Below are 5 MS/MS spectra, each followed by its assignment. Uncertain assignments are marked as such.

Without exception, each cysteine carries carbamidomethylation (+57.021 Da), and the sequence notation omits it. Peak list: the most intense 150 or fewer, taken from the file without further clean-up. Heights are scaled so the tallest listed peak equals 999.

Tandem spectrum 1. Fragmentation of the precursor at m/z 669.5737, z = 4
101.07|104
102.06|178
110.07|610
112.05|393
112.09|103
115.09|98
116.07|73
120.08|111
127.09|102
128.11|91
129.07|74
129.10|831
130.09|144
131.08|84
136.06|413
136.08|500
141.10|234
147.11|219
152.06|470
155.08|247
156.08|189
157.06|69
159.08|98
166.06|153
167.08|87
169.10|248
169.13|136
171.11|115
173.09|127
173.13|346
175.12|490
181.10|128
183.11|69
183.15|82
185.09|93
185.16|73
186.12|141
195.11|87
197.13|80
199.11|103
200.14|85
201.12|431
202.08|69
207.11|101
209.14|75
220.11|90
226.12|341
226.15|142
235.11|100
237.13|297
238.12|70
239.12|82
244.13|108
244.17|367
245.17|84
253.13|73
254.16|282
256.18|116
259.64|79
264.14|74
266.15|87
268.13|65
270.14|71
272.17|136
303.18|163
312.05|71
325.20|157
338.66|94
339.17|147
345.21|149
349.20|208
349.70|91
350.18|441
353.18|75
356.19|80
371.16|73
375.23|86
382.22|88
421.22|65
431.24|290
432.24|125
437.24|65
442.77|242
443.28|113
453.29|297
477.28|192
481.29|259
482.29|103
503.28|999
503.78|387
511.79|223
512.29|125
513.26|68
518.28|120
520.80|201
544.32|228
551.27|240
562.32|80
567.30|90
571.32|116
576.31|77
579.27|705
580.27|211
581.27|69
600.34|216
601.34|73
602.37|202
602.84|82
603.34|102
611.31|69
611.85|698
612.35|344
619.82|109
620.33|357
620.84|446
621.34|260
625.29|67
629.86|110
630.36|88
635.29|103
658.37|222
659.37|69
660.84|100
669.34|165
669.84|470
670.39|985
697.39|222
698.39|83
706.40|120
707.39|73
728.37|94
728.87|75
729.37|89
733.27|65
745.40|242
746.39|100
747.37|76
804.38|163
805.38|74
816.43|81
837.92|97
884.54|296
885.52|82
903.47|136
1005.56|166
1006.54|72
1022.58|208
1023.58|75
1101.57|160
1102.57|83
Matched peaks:
m/z 175.12: y1 +R
m/z 303.18: y2 +Q
m/z 431.24: y3 +Q
m/z 544.32: y4 +L
m/z 658.37: y5 +N
m/z 745.40: y6 +S
m/z 816.43: y7 +A
m/z 903.47: y8 +S
m/z 1101.57: y10 +PT
m/z 256.18: b2 +RV
m/z 579.27: b5 +S[Phospho]GV
m/z 338.66: b6²⁺ +P
m/z 747.37: b7 +A
m/z 804.38: b8 +G
m/z 728.37: y6-NH3
m/z 120.08: b2-NH3²⁺
m/z 325.20: b3-H3PO4
m/z 382.22: b4-H3PO4
m/z 481.29: b5-H3PO4
m/z 706.40: b8-H3PO4
m/z 551.27: a5
m/z 226.12: PAG internal
m/z 356.19: NLQ internal
m/z 101.07: Imm-Q
m/z 110.07: Imm-H
m/z 112.09: Imm-R-NH3
m/z 339.17: b6²⁺ isotope
m/z 432.24: y3 isotope
m/z 482.29: b5-H3PO4 isotope
m/z 580.27: b5 isotope
m/z 581.27: b5 2nd isotope
m/z 659.37: y5 isotope
m/z 729.37: y6-NH3 isotope
m/z 805.38: b8 isotope
m/z 1102.57: y10 isotope
Rank 1: RVS[Phospho]GVPAGAGSDVHTTPTSASNLQQR with an M+2 precursor (prob. 0.99)
Theoretical neutral mass: 2672.2668 Da; Neutral mass: 2674.266 Da (M+2 peak)

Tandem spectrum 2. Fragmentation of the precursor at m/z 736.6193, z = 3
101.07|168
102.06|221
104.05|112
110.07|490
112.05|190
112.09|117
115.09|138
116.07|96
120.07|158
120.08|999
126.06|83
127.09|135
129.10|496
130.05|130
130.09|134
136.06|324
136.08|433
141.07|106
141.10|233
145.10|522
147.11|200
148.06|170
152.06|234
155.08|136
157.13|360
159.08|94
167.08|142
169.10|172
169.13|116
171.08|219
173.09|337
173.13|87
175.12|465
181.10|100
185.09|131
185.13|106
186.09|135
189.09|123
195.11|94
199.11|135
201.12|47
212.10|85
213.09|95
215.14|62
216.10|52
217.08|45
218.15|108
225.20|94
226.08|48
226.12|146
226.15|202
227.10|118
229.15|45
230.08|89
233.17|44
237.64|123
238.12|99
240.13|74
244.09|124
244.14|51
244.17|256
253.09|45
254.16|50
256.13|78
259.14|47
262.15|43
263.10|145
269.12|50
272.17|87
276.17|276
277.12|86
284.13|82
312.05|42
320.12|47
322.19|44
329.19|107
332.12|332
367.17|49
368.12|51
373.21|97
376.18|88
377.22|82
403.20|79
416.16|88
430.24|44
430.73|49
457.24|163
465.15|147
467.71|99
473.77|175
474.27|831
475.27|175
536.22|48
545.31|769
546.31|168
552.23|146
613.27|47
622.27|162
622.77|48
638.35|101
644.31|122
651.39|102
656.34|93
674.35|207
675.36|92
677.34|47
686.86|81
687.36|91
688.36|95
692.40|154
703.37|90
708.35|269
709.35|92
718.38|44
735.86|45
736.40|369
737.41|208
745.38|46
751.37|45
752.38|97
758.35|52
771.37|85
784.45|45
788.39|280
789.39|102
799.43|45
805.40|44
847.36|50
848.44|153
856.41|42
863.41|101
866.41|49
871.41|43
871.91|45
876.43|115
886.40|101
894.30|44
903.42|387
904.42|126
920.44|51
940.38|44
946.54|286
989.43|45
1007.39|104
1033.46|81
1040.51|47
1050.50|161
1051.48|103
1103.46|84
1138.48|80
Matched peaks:
m/z 175.12: y1 +R
m/z 276.17: y2 +T
m/z 377.22: y3 +T
m/z 474.27: y4 +P
m/z 237.64: y4²⁺
m/z 545.31: y5 +A
m/z 674.35: y6 +E
m/z 788.39: y7 +N
m/z 903.42: y8 +D
m/z 173.09: b2 +TA
m/z 457.24: y4-NH3
m/z 656.34: y6-H2O
m/z 771.37: y7-NH3
m/z 886.40: y8-NH3
m/z 1033.46: y9-NH3
m/z 155.08: b2-H2O
m/z 269.12: b3-H2O
m/z 145.10: a2
m/z 259.14: a3
m/z 102.06: Imm-E
m/z 112.09: Imm-R-NH3
m/z 120.08: Imm-F
m/z 475.27: y4 isotope
m/z 546.31: y5 isotope
m/z 789.39: y7 isotope
m/z 904.42: y8 isotope
Rank 1: TANSS[Phospho]RS[Phospho]T[Phospho]LFDNEAPTTR (prob. 0.20) or TANS[Phospho]S[Phospho]RS[Phospho]TLFDNEAPTTR (prob. 0.20) or TANS[Phospho]S[Phospho]RST[Phospho]LFDNEAPTTR (prob. 0.20) or TANS[Phospho]SRS[Phospho]T[Phospho]LFDNEAPTTR (prob. 0.15)
The doubt is over which residue is modified.
Neutral mass: 2206.836 Da

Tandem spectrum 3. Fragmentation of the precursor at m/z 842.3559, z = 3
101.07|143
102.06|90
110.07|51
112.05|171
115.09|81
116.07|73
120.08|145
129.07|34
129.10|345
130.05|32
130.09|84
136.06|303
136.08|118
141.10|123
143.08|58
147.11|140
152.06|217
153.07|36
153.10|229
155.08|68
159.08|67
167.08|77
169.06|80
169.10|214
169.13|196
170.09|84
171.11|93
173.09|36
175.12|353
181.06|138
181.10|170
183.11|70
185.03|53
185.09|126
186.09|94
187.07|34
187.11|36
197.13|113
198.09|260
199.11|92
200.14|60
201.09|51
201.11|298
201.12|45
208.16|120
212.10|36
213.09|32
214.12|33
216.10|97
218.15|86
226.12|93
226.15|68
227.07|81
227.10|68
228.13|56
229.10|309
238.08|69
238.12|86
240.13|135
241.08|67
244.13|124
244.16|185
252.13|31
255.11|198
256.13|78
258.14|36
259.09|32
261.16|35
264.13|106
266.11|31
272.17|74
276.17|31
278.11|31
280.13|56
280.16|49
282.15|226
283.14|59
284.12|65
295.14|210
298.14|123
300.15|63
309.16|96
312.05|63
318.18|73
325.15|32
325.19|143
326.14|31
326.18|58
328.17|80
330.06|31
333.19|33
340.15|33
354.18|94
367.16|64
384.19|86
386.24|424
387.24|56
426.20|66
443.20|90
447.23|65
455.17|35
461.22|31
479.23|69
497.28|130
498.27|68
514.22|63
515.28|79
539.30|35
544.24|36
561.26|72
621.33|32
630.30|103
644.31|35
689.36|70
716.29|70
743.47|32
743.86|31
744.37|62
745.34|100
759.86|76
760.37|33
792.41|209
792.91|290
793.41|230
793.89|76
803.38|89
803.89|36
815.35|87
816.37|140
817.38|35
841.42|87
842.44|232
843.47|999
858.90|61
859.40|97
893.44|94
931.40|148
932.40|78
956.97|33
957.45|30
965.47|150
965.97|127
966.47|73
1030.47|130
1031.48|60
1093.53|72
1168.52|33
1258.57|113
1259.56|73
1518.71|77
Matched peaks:
m/z 147.11: y1 +K
m/z 218.15: y2 +A
m/z 386.24: y4 +PA
m/z 515.28: y5 +E
m/z 258.14: y5²⁺
m/z 630.30: y6 +D
m/z 745.34: y7 +D
m/z 816.37: y8 +A
m/z 931.40: y9 +D
m/z 1030.47: y10 +V
m/z 1258.57: y12 +PM
m/z 186.09: b2 +GQ
m/z 129.10: y1-H2O
m/z 130.09: y1-NH3
m/z 200.14: y2-H2O
m/z 201.12: y2-NH3
m/z 169.06: b2-NH3
m/z 255.11: b3-H3PO4
m/z 354.18: b4-H3PO4
m/z 1168.52: b12-H3PO4
m/z 101.07: Imm-Q
m/z 102.06: Imm-E
m/z 387.24: y4 isotope
m/z 817.38: y8 isotope
m/z 932.40: y9 isotope
m/z 1031.48: y10 isotope
m/z 1259.56: y12 isotope
Rank 1: GQS[Phospho]VGDGKENDVPMVDADDEPAAK with an M+1 precursor (prob. 0.95)
Theoretical neutral mass: 2523.0472 Da; Neutral mass: 2524.046 Da (M+1 peak)

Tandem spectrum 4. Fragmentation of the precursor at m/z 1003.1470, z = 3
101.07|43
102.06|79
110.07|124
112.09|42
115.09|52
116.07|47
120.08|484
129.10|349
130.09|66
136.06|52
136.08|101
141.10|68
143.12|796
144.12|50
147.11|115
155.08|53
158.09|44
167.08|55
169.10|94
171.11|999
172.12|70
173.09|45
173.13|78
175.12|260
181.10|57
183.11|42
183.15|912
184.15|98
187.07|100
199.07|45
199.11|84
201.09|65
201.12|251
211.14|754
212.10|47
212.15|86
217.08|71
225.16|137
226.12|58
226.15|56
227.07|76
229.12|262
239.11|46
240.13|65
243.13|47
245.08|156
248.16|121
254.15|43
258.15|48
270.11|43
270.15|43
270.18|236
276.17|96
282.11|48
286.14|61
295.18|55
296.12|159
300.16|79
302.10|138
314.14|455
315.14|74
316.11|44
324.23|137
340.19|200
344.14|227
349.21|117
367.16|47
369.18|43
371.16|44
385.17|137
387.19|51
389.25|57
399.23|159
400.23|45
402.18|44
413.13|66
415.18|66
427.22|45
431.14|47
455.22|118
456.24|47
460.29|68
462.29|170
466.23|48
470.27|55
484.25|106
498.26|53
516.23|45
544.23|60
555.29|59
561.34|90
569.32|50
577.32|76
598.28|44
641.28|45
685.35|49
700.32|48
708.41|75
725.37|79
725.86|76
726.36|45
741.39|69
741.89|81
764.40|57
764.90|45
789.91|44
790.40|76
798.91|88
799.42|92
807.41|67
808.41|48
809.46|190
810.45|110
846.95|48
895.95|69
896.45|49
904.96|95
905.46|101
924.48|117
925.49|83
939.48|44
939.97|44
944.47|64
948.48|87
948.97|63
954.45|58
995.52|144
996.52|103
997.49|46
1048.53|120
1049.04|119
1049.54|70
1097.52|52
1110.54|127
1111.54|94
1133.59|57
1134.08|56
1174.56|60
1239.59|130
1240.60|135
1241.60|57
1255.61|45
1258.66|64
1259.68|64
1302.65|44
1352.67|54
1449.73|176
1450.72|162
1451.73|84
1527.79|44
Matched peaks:
m/z 147.11: y1 +K
m/z 248.16: y2 +T
m/z 349.21: y3 +T
m/z 462.29: y4 +L
m/z 577.32: y5 +D
m/z 807.41: y7 +TE
m/z 944.47: y8 +H
m/z 1174.56: y10 +TE
m/z 1302.65: y11 +K
m/z 1527.79: y13 +PK
m/z 764.40: y13²⁺
m/z 1097.52: y19²⁺
m/z 171.11: b2 +AV
m/z 270.18: b3 +V
m/z 399.23: b4 +E
m/z 700.32: b7 +DEG
m/z 129.10: y1-H2O
m/z 130.09: y1-NH3
m/z 116.07: y2-NH3²⁺
m/z 798.91: y14-H3PO4²⁺
m/z 904.96: y16-H3PO4²⁺
m/z 948.48: y17-H3PO4²⁺
m/z 1048.53: y19-H3PO4²⁺
m/z 1133.59: y21-H3PO4²⁺
m/z 1255.61: y23-H3PO4²⁺
m/z 143.12: a2
m/z 240.13: GIS-H2O internal
m/z 258.15: GIS internal
m/z 300.16: EGI internal
m/z 302.10: DEG internal
m/z 344.14: VED internal
m/z 387.19: EGIS internal
m/z 415.18: DEGI internal
m/z 431.14: EDEG internal
m/z 102.06: Imm-E
m/z 110.07: Imm-H
m/z 144.12: a2 isotope
m/z 172.12: b2 isotope
m/z 400.23: b4 isotope
m/z 764.90: y13²⁺ isotope
m/z 799.42: y14-H3PO4²⁺ isotope
m/z 808.41: y7 isotope
m/z 905.46: y16-H3PO4²⁺ isotope
m/z 948.97: y17-H3PO4²⁺ isotope
m/z 1049.04: y19-H3PO4²⁺ isotope
m/z 1049.54: y19-H3PO4²⁺ 2nd isotope
m/z 1134.08: y21-H3PO4²⁺ isotope
Rank 1: AVVEDEGISLSPDS[Phospho]PKKTEHTEDLTTK with an M+1 precursor (prob. 0.95)
Theoretical neutral mass: 3005.4118 Da; Neutral mass: 3006.419 Da (M+1 peak)

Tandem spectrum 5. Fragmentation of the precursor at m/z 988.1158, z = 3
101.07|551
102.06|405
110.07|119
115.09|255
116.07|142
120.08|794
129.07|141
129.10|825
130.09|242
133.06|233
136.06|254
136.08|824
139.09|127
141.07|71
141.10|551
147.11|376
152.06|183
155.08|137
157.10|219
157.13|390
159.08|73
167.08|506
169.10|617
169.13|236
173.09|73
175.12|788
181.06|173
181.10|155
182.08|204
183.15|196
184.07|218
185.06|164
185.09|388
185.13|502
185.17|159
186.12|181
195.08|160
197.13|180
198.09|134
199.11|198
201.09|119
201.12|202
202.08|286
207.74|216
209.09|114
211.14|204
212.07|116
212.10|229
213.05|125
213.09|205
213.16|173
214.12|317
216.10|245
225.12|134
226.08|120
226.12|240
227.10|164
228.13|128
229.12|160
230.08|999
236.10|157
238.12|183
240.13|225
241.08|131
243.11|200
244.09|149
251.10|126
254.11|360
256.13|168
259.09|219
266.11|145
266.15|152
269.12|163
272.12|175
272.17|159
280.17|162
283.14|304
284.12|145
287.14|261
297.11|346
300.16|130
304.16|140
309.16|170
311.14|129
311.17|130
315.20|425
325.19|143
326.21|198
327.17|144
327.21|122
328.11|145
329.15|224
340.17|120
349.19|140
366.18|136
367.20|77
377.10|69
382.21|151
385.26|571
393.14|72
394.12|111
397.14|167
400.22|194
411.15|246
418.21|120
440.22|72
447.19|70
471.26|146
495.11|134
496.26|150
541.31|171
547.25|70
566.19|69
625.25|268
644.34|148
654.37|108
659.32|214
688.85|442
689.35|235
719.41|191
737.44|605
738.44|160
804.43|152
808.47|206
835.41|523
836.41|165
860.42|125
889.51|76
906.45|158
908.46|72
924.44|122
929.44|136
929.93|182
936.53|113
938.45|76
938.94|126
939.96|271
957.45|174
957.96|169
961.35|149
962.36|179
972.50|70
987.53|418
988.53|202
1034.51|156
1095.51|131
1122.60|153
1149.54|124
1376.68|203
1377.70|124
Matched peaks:
m/z 175.12: y1 +R
m/z 385.26: y3 +PL
m/z 835.41: y7
m/z 418.21: y7²⁺
m/z 906.45: y8 +A
m/z 1034.51: y10 +GA
m/z 1149.54: y11 +N[Deamidated]
m/z 159.08: b2 +AS
m/z 287.14: b3 +Q
m/z 400.22: b4 +L
m/z 471.26: b5 +A
m/z 228.13: y4-NH3²⁺
m/z 541.31: y5-H3PO4
m/z 311.14: y5-H2O²⁺
m/z 737.44: y7-H3PO4
m/z 808.47: y8-H3PO4
m/z 936.53: y10-H3PO4
m/z 141.07: b2-H2O
m/z 269.12: b3-H2O
m/z 382.21: b4-H2O
m/z 238.12: SPA-H2O internal
m/z 240.13: AAP internal
m/z 244.09: AN[Deamidated]G internal
m/z 254.11: PSS-H2O internal
m/z 256.13: SPA internal
m/z 272.12: PSS internal
m/z 284.12: PAN[Deamidated] internal
m/z 440.22: PSSPA internal
m/z 101.07: Imm-Q
m/z 102.06: Imm-E
m/z 120.08: Imm-F
m/z 136.08: Imm-Y
m/z 738.44: y7-H3PO4 isotope
m/z 836.41: y7 isotope
Rank 1: ASQLAS[Phospho]SPLFYEPSSPAN[Deamidated]GAAPVS[Phospho]SPLR (prob. 0.30) or ASQLASS[Phospho]PLFYEPSSPANGAAPVSS[Phospho]PLR with an M+1 precursor (prob. 0.20) or ASQLASSPLFYEPSS[Phospho]PANGAAPVSS[Phospho]PLR with an M+1 precursor (prob. 0.15) or ASQLASS[Phospho]PLFYEPSSPANGAAPVS[Phospho]SPLR with an M+1 precursor (prob. 0.05)
Neutral mass: 2961.326 Da

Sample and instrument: The sample was taken from Neurospora crassa. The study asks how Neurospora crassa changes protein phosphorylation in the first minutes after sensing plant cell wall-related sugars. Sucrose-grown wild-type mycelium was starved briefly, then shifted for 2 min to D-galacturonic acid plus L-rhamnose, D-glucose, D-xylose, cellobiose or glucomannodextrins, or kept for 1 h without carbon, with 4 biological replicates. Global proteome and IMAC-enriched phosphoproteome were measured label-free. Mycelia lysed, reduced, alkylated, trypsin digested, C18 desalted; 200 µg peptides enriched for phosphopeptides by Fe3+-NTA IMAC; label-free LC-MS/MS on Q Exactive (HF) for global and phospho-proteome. Protein cleavage by trypsin.